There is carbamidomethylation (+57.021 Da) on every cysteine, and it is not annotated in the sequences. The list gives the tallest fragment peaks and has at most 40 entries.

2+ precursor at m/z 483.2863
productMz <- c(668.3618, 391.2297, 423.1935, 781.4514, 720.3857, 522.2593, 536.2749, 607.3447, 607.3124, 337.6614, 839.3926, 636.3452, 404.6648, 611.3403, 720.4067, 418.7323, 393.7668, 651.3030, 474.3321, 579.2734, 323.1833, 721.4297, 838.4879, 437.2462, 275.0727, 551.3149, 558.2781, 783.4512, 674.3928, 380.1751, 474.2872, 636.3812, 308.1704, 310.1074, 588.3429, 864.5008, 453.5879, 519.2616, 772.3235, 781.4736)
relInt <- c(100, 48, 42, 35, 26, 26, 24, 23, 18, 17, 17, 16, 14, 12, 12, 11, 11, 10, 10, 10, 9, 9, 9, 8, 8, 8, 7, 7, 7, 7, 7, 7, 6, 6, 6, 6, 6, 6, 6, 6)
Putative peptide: AILGHDIVK
Confidence in the match: 0.99
Modified residues: none
Chemical formula: C44H76N12O12
Monoisotopic mass: 964.5706 Da
Error: -13.0 ppm
Matched intensity: 45%
Bond coverage: 6 of 8
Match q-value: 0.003
Precursor neutral mass: 964.558 Da
Residues the ladder does not order: A1-I2, V8-K9
Marked peaks: 474.2872 (y4) | 611.3403 (y5) | 668.3618 (y6) | 781.4514 (y7) | 391.2297 (y7^2) | 607.3124 (b6) | 720.4067 (b7) | 308.1704 (int. LGH) | 423.1935 (int. LGHD)

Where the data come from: Enzymatic digestion was performed using trypsin.